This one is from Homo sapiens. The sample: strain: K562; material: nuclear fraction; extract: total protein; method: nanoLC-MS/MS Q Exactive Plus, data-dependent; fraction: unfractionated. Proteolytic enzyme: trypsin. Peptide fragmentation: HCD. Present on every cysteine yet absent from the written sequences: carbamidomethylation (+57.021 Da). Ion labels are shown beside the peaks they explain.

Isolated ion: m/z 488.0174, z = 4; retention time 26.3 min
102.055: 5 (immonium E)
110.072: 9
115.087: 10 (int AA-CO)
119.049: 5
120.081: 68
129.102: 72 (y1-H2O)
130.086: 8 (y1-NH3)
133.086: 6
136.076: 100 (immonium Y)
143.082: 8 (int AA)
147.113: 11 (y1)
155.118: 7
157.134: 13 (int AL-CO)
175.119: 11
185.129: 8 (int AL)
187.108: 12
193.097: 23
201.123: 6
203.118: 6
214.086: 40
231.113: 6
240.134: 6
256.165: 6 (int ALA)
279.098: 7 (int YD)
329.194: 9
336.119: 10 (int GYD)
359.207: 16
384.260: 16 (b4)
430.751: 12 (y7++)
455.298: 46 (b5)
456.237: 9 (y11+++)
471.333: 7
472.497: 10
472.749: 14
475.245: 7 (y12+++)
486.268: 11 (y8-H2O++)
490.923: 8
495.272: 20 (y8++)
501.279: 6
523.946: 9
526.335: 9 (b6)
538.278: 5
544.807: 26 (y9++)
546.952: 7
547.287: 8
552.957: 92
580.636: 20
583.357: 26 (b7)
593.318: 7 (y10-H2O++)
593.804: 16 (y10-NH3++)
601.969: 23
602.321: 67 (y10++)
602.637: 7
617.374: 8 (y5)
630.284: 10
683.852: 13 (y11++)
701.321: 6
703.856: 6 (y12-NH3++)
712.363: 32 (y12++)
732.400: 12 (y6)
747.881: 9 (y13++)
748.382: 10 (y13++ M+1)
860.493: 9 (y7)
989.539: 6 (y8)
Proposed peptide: KALAAAGYDVEKN(deam)NSRIK
Match probability: 0.98
Alternatives: none found
Molecular formula: C84H141N25O28
Theoretical neutral mass: 1948.0378 Da
Mass error: +1.4 ppm
Bond coverage: 11 of 17
Measured neutral mass: 1948.040 Da